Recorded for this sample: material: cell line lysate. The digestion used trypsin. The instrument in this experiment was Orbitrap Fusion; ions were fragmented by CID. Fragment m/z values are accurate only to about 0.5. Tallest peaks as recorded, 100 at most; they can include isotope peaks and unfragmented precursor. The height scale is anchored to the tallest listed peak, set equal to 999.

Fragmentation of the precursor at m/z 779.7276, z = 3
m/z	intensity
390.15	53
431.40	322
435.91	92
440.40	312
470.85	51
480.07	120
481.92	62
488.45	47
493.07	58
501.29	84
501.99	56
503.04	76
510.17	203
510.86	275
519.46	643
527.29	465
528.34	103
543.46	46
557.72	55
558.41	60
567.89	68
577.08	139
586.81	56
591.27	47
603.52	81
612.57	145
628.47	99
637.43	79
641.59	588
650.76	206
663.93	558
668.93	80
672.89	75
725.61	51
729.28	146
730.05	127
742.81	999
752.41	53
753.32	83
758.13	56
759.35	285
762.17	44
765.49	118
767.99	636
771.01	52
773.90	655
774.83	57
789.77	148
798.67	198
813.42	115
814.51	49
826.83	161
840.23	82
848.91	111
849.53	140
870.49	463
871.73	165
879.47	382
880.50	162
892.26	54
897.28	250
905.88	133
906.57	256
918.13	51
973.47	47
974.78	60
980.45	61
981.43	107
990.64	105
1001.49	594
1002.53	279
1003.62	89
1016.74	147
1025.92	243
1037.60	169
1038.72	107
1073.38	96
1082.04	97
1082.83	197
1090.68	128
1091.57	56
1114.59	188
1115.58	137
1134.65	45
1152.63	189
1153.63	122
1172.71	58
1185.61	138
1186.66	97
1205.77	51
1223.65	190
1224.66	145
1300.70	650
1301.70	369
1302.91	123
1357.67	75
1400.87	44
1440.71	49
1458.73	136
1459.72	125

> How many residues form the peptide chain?
19 residues.

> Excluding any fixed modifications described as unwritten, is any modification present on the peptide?
Yes, the peptide has a TMT 6/10/11-plex tag on the N-terminus and carbamidomethylation on C1.

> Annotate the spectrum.
mz,ion
527.29,y5
641.59,y6
742.81,y7
879.47,y8
980.45,y9
1037.60,y10
519.46,y10++
1152.63,y11
577.08,y11++
1223.65,y12
668.93,y13++
918.13,y17++
974.78,y18++
390.15,b1
813.42,b4
870.49,b5
1001.49,b6
1114.59,b7
1185.61,b8
1300.70,b9
1357.67,b10
1458.73,b11
798.67,b12++
848.91,b13++
905.88,b14++
1025.92,b17++
1082.04,b18++
481.92,y9-H2O++
1134.65,y11-H2O
567.89,y11-H2O++
1440.71,b11-H2O
1016.74,b17-H2O++
612.57,y12++ or y17+++
773.90,precursor-H2O+++
528.34,y5 isotope
814.51,b4 isotope
880.50,y8 isotope
1002.53,b6 isotope
1038.72,y10 isotope
1115.58,b7 isotope
1153.63,y11 isotope
1186.66,b8 isotope
1224.66,y12 isotope
1301.70,b9 isotope
1459.72,b11 isotope

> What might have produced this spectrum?
[TMT6plex]-C[Carbamidomethyl]IFYGMIADGTHTNPAALR [99%]

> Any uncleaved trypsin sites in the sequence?
No.

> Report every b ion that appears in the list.
b1, b4, b5, b6, b7, b8, b9, b10, b11, b12, b13, b14, b17 and b18.

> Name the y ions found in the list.
y5, y6, y7, y8, y9, y10, y11, y12, y13, y17 and y18.